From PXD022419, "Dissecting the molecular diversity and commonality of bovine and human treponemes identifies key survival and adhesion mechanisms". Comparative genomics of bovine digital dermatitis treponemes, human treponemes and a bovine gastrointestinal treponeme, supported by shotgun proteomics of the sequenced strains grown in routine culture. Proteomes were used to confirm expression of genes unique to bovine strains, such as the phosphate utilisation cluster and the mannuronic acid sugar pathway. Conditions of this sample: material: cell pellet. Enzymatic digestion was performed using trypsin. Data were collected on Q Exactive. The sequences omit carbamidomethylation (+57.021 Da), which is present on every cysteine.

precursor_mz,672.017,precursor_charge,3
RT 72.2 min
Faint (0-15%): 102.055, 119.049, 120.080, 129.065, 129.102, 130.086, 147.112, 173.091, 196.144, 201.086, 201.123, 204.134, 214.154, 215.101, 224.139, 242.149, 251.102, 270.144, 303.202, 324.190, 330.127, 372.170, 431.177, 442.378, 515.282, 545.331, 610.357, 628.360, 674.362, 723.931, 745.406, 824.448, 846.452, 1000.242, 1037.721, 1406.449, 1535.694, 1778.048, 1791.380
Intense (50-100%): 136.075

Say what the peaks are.
imm(E) (102.055), y1-18 (129.102), y1-17 (130.086), imm(Y) (136.075), y1 (147.112), int. TA (173.091), int. AE (201.086), int. SL (201.123), y2 (204.134), a2 (214.154), int. VD (215.101), b2-18 (224.139), b2 (242.149), y3 (303.202), b3-17 (324.190), int. AEE (330.127), int. TAEE (431.177), b5 (515.282), y5 (545.331), b6-18 (610.357), b6 (628.360), y6 (674.362), y7 (745.406), b8-18 (824.448), y8 (846.452)

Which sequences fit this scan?
1. QIVSSLVDYYTAEELVGK, 99%